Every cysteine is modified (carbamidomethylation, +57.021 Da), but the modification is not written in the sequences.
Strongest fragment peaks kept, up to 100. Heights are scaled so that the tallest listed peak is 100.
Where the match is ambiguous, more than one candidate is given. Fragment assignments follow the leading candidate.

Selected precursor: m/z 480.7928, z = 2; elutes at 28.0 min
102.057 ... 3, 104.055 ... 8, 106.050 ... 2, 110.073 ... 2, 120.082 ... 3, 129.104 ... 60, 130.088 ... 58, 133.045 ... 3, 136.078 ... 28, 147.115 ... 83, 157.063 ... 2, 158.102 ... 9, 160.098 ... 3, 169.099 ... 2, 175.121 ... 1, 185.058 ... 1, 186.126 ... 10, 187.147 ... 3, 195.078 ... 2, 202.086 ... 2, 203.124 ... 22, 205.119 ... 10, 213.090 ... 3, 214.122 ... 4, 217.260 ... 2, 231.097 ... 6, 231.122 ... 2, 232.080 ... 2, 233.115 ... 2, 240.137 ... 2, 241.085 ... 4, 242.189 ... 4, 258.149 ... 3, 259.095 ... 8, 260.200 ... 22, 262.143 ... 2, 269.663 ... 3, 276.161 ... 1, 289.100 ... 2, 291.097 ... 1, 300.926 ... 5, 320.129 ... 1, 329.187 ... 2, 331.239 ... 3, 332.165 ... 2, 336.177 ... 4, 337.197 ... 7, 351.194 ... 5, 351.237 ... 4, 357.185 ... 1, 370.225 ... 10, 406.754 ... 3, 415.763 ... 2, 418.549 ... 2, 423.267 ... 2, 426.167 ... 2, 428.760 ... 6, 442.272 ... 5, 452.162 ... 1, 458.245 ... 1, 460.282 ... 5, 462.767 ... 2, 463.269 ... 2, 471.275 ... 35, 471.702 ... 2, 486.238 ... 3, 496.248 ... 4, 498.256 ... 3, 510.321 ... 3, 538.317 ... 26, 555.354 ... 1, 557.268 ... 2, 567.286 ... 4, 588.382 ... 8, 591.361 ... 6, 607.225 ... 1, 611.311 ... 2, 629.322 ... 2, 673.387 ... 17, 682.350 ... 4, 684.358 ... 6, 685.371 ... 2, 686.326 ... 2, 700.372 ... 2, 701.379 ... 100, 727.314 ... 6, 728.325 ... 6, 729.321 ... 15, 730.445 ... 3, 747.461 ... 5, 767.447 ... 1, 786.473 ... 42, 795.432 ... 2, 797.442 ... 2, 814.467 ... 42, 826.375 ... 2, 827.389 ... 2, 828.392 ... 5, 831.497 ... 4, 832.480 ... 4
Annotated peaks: b_6 701.379; y_1 147.115; y_1-H2O 129.104; y_1-NH3 130.088; b_7 814.467; a_7 786.473; immonium Y 136.078; b_5 538.317; y_2 260.200; a_6 673.387; a_2 186.126; b_3 370.225; b_6-NH3 684.358; y_5 591.361; y_6 747.461; b_6²⁺ 351.194; b_2 214.122; y_2-H2O 242.189; a_5 510.321; b_5²⁺ 269.663; y_3 423.267; int. PA 169.099; b_7-NH3 797.442; int. PAY 332.165
Peptide: NVRPAYIK
Match probability: 0.95
Alternative assignments: none
Modifications: none | Formula: C44H73N13O11 | Precursor mass error: +16.4 ppm | Intensity explained: 64% | Organism: Carnobacterium maltaromaticum | Neutral mass: 959.571 Da | Order not shown by the fragments: N1-V2, P4-A5
Looks chimeric with: EEIKEAIK (2+), giving b_2 259.095; y_3 331.239; y_4 460.282; y_5 588.382; b_5 629.322

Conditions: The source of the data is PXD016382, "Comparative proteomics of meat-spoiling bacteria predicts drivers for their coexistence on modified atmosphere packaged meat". Recorded for this sample: material: bacterial cells; medium: meat simulation medium; time: exponential growth phase. Protease used: trypsin. Measured on Q Exactive HF-X (HCD).